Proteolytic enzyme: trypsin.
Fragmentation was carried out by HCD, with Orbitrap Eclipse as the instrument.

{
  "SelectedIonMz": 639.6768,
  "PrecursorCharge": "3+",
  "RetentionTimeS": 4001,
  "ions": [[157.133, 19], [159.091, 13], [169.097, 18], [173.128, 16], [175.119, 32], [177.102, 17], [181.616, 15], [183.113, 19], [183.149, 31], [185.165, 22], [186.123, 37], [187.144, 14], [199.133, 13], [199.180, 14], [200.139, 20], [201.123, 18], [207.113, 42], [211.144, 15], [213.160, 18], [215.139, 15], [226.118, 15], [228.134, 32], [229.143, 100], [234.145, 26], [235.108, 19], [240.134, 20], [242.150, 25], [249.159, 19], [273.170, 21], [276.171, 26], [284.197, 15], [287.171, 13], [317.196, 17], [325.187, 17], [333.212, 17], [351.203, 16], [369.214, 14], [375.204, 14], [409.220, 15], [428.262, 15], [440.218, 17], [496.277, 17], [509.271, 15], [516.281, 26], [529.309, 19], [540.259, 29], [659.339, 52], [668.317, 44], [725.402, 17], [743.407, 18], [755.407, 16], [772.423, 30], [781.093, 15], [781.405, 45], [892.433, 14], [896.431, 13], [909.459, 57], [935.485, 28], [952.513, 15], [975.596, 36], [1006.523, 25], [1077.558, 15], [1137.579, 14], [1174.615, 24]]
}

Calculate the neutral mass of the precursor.
With 1.00728 as the proton mass, (m/z − 1.00728) × 3 = 1916.009 Da.

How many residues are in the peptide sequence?
Length: 17 residues.

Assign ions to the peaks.
234.145 -> y2 +SK, 333.212 -> y3 +V, 496.277 -> y4 +Y, 659.339 -> y5 +Y, 772.423 -> y6 +L, 935.485 -> y7 +Y, 1006.523 -> y8 +A, 1077.558 -> y9 +A, 1174.615 -> y10 +P, 228.134 -> b2 +LN, 325.187 -> b3 +P, 743.407 -> b7, 725.402 -> b7-H2O, 200.139 -> a2, 240.134 -> PAA internal, 369.214 -> PIGT internal, 440.218 -> YLY internal, 516.281 -> PIGTF internal

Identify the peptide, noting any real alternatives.
LNPIGTFPAAYLYYVSK, 0.99

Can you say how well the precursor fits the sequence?
Theory gives m/z 639.6767; the error is then +0.1 ppm.

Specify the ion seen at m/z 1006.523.
m/z: 1006.523 | Ion: y8 | Description: the last 8 residues (AYLYYVSK), charge 1+